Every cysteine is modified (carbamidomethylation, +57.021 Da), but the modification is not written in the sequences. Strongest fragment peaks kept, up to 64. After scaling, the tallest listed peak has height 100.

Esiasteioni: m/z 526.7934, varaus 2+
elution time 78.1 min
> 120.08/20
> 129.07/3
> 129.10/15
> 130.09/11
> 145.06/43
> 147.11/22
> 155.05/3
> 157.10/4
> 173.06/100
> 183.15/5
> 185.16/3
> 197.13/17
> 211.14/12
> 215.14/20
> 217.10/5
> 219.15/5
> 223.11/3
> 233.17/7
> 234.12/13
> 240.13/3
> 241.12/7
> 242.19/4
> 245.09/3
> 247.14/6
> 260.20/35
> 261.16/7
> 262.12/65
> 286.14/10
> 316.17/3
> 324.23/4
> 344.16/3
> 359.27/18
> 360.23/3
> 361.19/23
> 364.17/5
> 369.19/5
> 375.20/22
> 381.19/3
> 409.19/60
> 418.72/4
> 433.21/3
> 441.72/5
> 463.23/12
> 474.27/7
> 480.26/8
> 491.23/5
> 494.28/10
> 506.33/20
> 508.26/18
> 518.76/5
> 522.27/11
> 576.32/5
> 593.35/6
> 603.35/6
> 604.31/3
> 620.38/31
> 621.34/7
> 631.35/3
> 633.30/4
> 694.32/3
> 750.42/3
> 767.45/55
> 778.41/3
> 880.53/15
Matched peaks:
* 147.11 = y1 +K
* 260.20 = y2 +L
* 359.27 = y3 +V
* 506.33 = y4 +F
* 620.38 = y5 +N
* 767.45 = y6 +F
* 880.53 = y7 +I
* 173.06 = b1 +(+43.01)-E
* 286.14 = b2 +I
* 433.21 = b3 +F
* 694.32 = b5 +NF
* 129.10 = y1-H2O
* 130.09 = y1-NH3
* 242.19 = y2-H2O
* 603.35 = y5-NH3
* 750.42 = y6-NH3
* 145.06 = a1
* 219.15 = int FV-CO
* 233.17 = int IF-CO
* 234.12 = int FN-CO
* 247.14 = int FV
* 261.16 = int IF
* 262.12 = int FN
* 360.23 = int FVL
* 361.19 = int NFV
* 375.20 = int IFN
* 409.19 = int FNF
* 474.27 = int NFVL
* 508.26 = int FNFV
* 522.27 = int IFNF
* 120.08 = immonium F
Interpretation: (+43.01)-EIFNFVLK, 99%
Modifications: carbamylation on the N-terminus
Calculated monoisotopic mass: 1051.5702 Da
Bond coverage: 7 of 7
Protein: DNA-dependent protein kinase catalytic subunit (PRKDC, P78527)
Position in protein: 247-254
Neutral mass: 1051.572 Da
Order not shown by the fragments: none

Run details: Origin (species): Homo sapiens. Recorded for this sample: clinical group: histologically normal; time: adult; material: CD4+ T cells; extract: basic reversed-phase peptide fractionation; method: basic reversed-phase fractionation, LTQ Orbitrap Elite; fraction: 02. The proteins were cleaved with trypsin. Fragmentation was carried out by HCD.